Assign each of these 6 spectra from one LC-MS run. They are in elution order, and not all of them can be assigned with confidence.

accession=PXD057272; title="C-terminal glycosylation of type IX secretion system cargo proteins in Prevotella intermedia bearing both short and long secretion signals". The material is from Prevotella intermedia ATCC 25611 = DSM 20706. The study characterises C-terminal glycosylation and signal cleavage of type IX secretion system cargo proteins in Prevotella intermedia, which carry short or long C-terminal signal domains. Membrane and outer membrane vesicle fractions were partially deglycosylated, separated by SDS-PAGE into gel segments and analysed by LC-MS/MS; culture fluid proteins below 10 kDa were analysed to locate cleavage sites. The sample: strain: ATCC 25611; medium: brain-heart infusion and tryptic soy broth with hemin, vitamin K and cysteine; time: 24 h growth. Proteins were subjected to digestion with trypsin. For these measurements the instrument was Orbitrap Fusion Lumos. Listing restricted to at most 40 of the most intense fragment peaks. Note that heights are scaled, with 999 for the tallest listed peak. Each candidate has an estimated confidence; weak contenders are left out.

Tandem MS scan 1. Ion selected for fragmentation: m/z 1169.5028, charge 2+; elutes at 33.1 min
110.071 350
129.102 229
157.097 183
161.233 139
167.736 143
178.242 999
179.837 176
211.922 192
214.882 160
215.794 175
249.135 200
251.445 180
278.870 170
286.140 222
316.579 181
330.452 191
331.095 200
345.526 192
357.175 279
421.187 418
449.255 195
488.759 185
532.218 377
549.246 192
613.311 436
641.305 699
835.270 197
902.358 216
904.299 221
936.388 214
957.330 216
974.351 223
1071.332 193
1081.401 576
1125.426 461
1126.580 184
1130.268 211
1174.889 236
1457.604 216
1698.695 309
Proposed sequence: GVETFHPEWTSENC(cam)IQC(cam)NK as its M+2 isotope [low, 45%] / GVETFHPEWTSEN(deam)C(cam)IQC(cam)NK as its M+1 isotope [very low, 25%]
Annotated peaks for the leading candidate:
110.071 350 imm H
129.102 229 a2
157.097 183 b2
161.233 139 unknown
167.736 143 unknown
178.242 999 unknown
179.837 176 unknown
211.922 192 unknown
214.882 160 unknown
215.794 175 unknown
249.135 200 unknown
251.445 180 unknown
278.870 170 unknown
286.140 222 b3
316.579 181 unknown
330.452 191 unknown
331.095 200 unknown
345.526 192 unknown
357.175 279 unknown
421.187 418 y3
449.255 195 unknown
488.759 185 unknown
532.218 377 y4-NH3
549.246 192 y4
613.311 436 unknown
641.305 699 unknown
835.270 197 unknown
902.358 216 unknown
904.299 221 unknown
936.388 214 y7
957.330 216 unknown
974.351 223 unknown
1071.332 193 unknown
1081.401 576 unknown
1125.426 461 unknown
1126.580 184 unknown
1130.268 211 unknown
1174.889 236 unknown
1457.604 216 unknown
1698.695 309 unknown

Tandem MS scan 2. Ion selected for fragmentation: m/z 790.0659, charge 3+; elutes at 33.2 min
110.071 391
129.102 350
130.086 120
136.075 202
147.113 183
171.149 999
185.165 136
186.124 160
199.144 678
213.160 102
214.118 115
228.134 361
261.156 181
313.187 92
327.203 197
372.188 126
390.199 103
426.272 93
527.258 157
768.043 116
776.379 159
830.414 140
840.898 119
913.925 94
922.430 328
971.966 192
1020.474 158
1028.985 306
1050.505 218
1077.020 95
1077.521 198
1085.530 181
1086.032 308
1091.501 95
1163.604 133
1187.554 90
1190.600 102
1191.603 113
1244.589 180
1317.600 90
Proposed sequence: VVINVYEGHLH(cam)GYGVFHENK [low, 50%] / VVINVYEGH(cam)LHGYGVFHENK [very low, 20%]
Annotated peaks for the leading candidate:
110.071 391 imm H
129.102 350 y1-H2O
130.086 120 y1-NH3
136.075 202 imm Y
147.113 183 y1
171.149 999 a2
185.165 136 internal VI-CO
186.124 160 internal NV-CO
199.144 678 b2
213.160 102 internal VI
214.118 115 internal NV
228.134 361 internal IN
261.156 181 y2
313.187 92 unknown
327.203 197 internal VIN
372.188 126 y3-H2O
390.199 103 y3
426.272 93 b4
527.258 157 y4
768.043 116 unknown
776.379 159 y13²⁺
830.414 140 y7
840.898 119 y14²⁺
913.925 94 y15-NH3²⁺
922.430 328 y15²⁺
971.966 192 y16²⁺
1020.474 158 y17-NH3²⁺
1028.985 306 y17²⁺
1050.505 218 y9
1077.020 95 y18-NH3²⁺
1077.521 198 y18-NH3²⁺+i
1085.530 181 y18²⁺
1086.032 308 y18²⁺+i
1091.501 95 unknown
1163.604 133 unknown
1187.554 90 unknown
1190.600 102 unknown
1191.603 113 unknown
1244.589 180 y10
1317.600 90 unknown

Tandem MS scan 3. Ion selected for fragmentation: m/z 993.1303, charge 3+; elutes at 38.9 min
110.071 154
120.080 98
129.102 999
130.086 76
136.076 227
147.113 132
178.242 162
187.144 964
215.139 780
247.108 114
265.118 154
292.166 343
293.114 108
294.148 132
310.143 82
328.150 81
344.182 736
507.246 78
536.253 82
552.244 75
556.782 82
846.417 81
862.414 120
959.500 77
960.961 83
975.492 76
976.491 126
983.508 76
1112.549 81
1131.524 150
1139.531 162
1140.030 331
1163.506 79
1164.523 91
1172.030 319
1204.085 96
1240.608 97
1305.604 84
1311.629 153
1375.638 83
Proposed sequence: TIEYKPETSFNYEAGAHLNLM(diox)GGQM(ox)K [very low, 35%]
Annotated peaks:
110.071 154 imm H
120.080 98 imm F
129.102 999 y1-H2O
130.086 76 y1-NH3
136.076 227 imm Y
147.113 132 y1
178.242 162 unknown
187.144 964 a2
215.139 780 b2
247.108 114 unknown
265.118 154 internal EY-CO
292.166 343 internal YK
293.114 108 internal EY
294.148 132 y2
310.143 82 unknown
328.150 81 internal PET
344.182 736 b3
507.246 78 b4
536.253 82 y5
552.244 75 unknown
556.782 82 unknown
846.417 81 unknown
862.414 120 y8-CH4SO
959.500 77 unknown
960.961 83 unknown
975.492 76 y9-CH4SO
976.491 126 unknown
983.508 76 unknown
1112.549 81 y10-CH4SO
1131.524 150 b20-NH3²⁺
1139.531 162 unknown
1140.030 331 y21-CH4SO²⁺
1163.506 79 y21-NH3²⁺
1164.523 91 unknown
1172.030 319 y21²⁺
1204.085 96 unknown
1240.608 97 y12-CH4SO
1305.604 84 unknown
1311.629 153 unknown
1375.638 83 y13

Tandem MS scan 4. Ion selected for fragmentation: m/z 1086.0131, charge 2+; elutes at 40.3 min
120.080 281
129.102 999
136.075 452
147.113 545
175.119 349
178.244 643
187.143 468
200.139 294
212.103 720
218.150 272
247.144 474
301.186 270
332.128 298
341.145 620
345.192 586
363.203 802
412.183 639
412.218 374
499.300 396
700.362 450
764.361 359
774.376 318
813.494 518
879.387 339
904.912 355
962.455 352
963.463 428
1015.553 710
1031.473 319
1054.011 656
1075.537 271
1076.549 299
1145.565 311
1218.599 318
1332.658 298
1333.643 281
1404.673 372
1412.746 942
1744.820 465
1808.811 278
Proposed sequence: KAYPNEAQELFN(deam)AAEQM(ox)AK as its M+1 isotope [moderate, 80%]
Annotated peaks:
120.080 281 imm F
129.102 999 y1-H2O
136.075 452 imm Y
147.113 545 y1
175.119 349 unknown
178.244 643 unknown
187.143 468 unknown
200.139 294 b2
212.103 720 unknown
218.150 272 y2
247.144 474 unknown
301.186 270 y3-CH4SO
332.128 298 unknown
341.145 620 internal PNE
345.192 586 b3-H2O
363.203 802 b3
412.183 639 internal PNEA
412.218 374 unknown
499.300 396 unknown
700.362 450 y7-CH4SO
764.361 359 y7
774.376 318 b7
813.494 518 unknown
879.387 339 y8
904.912 355 unknown
962.455 352 y9-CH4SO
963.463 428 y9-CH4SO+i
1015.553 710 unknown
1031.473 319 b9
1054.011 656 unknown
1075.537 271 y10-CH4SO
1076.549 299 y10-CH4SO+i
1145.565 311 unknown
1218.599 318 unknown
1332.658 298 unknown
1333.643 281 unknown
1404.673 372 unknown
1412.746 942 unknown
1744.820 465 unknown
1808.811 278 unknown

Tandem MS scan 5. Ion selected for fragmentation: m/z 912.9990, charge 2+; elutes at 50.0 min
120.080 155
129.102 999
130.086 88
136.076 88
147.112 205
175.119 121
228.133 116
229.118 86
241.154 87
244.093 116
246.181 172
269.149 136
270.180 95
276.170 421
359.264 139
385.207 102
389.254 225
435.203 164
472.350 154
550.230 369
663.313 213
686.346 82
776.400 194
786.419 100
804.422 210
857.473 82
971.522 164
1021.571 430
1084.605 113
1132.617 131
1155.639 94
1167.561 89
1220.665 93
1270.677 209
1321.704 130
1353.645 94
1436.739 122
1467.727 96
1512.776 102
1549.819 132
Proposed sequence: FKIDTAQPFW(kyn)DLLVK [high, 85%]
Modifications: oxidation to kynurenine on W10 | Formula: C88H133N19O23 | Monoisotopic mass: 1823.9822 Da | Matched intensity: 71%
Annotated peaks:
120.080 155 imm F
129.102 999 y1-H2O
130.086 88 y1-NH3
136.076 88 unknown
147.112 205 y1
175.119 121 unknown
228.133 116 unknown
229.118 86 internal ID
241.154 87 unknown
244.093 116 unknown
246.181 172 y2
269.149 136 unknown
270.180 95 unknown
276.170 421 b2
359.264 139 y3
385.207 102 unknown
389.254 225 b3
435.203 164 internal PFW(kyn)
472.350 154 y4
550.230 369 internal PFW(kyn)D
663.313 213 internal PFW(kyn)DL
686.346 82 unknown
776.400 194 internal PFW(kyn)DLL
786.419 100 b7-H2O
804.422 210 b7
857.473 82 unknown
971.522 164 unknown
1021.571 430 y8
1084.605 113 unknown
1132.617 131 unknown
1155.639 94 unknown
1167.561 89 unknown
1220.665 93 y10
1270.677 209 unknown
1321.704 130 y11
1353.645 94 b11
1436.739 122 y12
1467.727 96 unknown
1512.776 102 unknown
1549.819 132 y13

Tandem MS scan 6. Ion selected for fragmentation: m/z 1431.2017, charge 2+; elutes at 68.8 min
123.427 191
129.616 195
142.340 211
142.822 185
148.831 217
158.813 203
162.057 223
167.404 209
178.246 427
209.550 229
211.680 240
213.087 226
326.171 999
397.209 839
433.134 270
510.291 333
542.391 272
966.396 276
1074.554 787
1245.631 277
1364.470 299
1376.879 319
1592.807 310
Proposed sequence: (+26)-EGLALLNGTQNMNSFAVWC(cam)LLQAER [low, 40%]
Annotated peaks:
123.427 191 unknown
129.616 195 unknown
142.340 211 unknown
142.822 185 unknown
148.831 217 unknown
158.813 203 unknown
162.057 223 unknown
167.404 209 unknown
178.246 427 unknown
209.550 229 unknown
211.680 240 unknown
213.087 226 b2
326.171 999 b3
397.209 839 b4
433.134 270 unknown
510.291 333 b5
542.391 272 unknown
966.396 276 unknown
1074.554 787 unknown
1245.631 277 y10
1364.470 299 unknown
1376.879 319 unknown
1592.807 310 unknown